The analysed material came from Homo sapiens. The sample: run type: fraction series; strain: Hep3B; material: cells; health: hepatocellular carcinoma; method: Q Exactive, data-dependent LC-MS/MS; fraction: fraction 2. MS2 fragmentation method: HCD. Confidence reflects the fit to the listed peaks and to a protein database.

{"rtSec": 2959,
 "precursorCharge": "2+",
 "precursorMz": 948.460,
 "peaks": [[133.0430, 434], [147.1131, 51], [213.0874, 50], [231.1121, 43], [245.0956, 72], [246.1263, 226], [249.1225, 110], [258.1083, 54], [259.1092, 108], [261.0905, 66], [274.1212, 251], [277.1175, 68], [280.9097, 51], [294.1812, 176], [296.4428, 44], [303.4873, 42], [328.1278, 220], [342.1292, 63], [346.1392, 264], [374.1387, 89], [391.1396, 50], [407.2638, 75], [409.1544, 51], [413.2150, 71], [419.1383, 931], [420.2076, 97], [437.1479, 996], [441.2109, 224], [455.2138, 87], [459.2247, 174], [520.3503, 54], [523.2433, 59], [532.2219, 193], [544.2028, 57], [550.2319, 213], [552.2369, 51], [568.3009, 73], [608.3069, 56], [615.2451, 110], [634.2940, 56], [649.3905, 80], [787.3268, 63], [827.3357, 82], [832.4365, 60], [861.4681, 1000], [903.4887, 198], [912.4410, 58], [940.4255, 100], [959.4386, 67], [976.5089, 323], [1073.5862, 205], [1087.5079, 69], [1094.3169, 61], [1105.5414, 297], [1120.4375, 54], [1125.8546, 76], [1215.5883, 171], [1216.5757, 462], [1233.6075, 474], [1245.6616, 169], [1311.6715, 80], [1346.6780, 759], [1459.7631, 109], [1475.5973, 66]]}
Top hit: EFC[Carbamidomethyl]IIQEDPDELLFK 99%
Monoisotopic mass: 1894.9023 Da | From protein: Programmed cell death protein 2-like (PDCD2L, Q9BRP1) | Protein positions: 344-358 | Protein's organism: Homo sapiens | Observed mass: 1894.905 Da | Residues whose order the peaks leave open: E1-F2, P9-D10
Labelled peaks:
  133.0430 immonium C(cam)
  147.1131 y1+
  213.0874 internal DP
  246.1263 internal C[Carbamidomethyl]I-CO
  249.1225 a2+
  258.1083 internal QE
  259.1092 b2-H2O+
  274.1212 internal C[Carbamidomethyl]I
  277.1175 b2+
  294.1812 y2+
  342.1292 internal EDP
  407.2638 y3+
  409.1544 a3+
  419.1383 b3-H2O+
  437.1479 b3+
  455.2138 internal PDEL
  520.3503 y4+
  532.2219 b4-H2O+
  550.2319 b4+
  568.3009 internal PDELL
  649.3905 y5+
  861.4681 y7+
  976.5089 y8+
  1105.5414 y9+
  1215.5883 y10-H2O+
  1216.5757 y10-NH3+
  1233.6075 y10+
  1346.6780 y11+
  1459.7631 y12+